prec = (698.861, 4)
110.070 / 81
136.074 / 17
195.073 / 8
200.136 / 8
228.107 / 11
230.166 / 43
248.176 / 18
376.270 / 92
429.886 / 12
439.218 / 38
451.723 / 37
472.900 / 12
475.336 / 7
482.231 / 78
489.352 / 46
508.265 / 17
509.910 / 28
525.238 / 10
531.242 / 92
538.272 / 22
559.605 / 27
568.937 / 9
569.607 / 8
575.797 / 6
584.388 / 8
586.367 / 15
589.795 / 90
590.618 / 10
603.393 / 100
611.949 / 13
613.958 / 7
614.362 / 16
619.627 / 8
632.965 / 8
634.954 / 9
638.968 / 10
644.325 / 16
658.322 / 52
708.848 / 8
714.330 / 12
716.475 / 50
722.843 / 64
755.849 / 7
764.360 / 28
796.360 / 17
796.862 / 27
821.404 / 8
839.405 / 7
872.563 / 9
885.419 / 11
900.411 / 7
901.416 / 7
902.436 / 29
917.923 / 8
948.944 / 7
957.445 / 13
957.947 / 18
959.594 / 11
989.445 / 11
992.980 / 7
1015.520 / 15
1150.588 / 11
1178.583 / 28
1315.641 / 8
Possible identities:
* (+229.16)-TREGNDLYHEM(+15.99)IESGVINLK(+229.16), probability 0.99
Intensity explained: 75%
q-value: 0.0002
From protein: ATP synthase F(1) complex catalytic subunit beta, mitochondrial (Atp5f1b, P56480)
Protein's organism: Mus musculus
Neutral mass: 2791.415 Da
Stretches of unproven order: R2-D6
Peak assignments:
m/z 110.070: Imm-H
m/z 136.074: Imm-Y
m/z 230.166: whole tag
m/z 376.270: y1
m/z 439.218: b9^3
m/z 451.723: b6^2
m/z 482.231: b10^3
m/z 489.352: y2
m/z 508.265: b7^2
m/z 531.242: b11^3
m/z 568.937: b12^3
m/z 586.367: y3-NH3
m/z 589.795: b8^2
m/z 603.393: y3
m/z 611.949: b13^3
m/z 658.322: b9^2
m/z 714.330: b10-NH3^2
m/z 716.475: y4
m/z 722.843: b10^2
m/z 796.360: b11^2
m/z 796.862: b11^2 M+1
m/z 821.404: y19^3
m/z 872.563: y6
m/z 885.419: b6-NH3
m/z 902.436: b6
m/z 959.594: y7
m/z 989.445: b15^2
m/z 1015.520: b7
m/z 1150.588: a8
m/z 1178.583: b8
m/z 1315.641: b9

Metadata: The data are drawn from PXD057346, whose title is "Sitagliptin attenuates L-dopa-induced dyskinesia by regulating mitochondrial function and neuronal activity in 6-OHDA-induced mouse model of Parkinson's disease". Derived from Mus musculus. Conditions of this sample: run type: fraction series; material: striatum; mixed conditions: vehicle + L-dopa and sitagliptin + L-dopa; fraction: fraction 11. Digest: trypsin. How were the spectra acquired? On Orbitrap Exploris 240, using HCD.